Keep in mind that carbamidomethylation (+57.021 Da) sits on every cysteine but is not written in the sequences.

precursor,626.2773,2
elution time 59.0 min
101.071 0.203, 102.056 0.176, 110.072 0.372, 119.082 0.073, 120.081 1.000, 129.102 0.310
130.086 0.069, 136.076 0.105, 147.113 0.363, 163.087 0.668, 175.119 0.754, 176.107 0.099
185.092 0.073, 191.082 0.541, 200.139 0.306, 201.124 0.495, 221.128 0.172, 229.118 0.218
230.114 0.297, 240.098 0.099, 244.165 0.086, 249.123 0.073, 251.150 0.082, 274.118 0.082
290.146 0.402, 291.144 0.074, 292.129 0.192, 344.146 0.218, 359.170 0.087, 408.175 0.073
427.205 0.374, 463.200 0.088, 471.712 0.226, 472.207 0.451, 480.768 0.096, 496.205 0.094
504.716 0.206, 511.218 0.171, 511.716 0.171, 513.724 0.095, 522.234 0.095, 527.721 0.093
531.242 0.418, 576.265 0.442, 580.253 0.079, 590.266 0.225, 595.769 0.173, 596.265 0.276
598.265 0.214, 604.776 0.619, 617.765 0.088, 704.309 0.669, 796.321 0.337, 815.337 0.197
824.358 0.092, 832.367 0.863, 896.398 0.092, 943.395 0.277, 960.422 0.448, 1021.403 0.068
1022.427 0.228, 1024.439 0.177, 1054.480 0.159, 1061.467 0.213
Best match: (carb)-FTQQNYHDR 0.99
PTMs: carbamylation on the N-terminus
Theoretical neutral mass: 1250.5428 Da
Explained intensity: 58%
Bonds covered: 8 of 8
Protein match: GTP-binding protein 4 (GTPBP4, Q9BZE4)
Position in protein: 53-61
Precursor neutral mass: 1250.540 Da
Order taken from the database: none
Labelled peaks: 101.071 -> immonium Q, 110.072 -> immonium H, 120.081 -> immonium F, 136.076 -> immonium Y, 163.087 -> a1, 175.119 -> y1, 191.082 -> b1, 230.114 -> internal TQ, 274.118 -> b2-H2O, 290.146 -> y2, 292.129 -> b2, 344.146 -> y5-NH3++, 408.175 -> y6-NH3++, 427.205 -> y3, 471.712 -> y7-H2O++, 472.207 -> y7-NH3++, 522.234 -> y8-H2O++, 531.242 -> y8++, 590.266 -> y4, 617.765 -> precursor-NH3++, 704.309 -> y5, 815.337 -> y6-NH3, 832.367 -> y6, 943.395 -> y7-NH3, 960.422 -> y7, 1061.467 -> y8

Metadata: Organism(s): Homo sapiens. The sample: material: cell line; strain: TOV112DR. Proteins were proteolysed with trypsin. Fragmentation was carried out by HCD.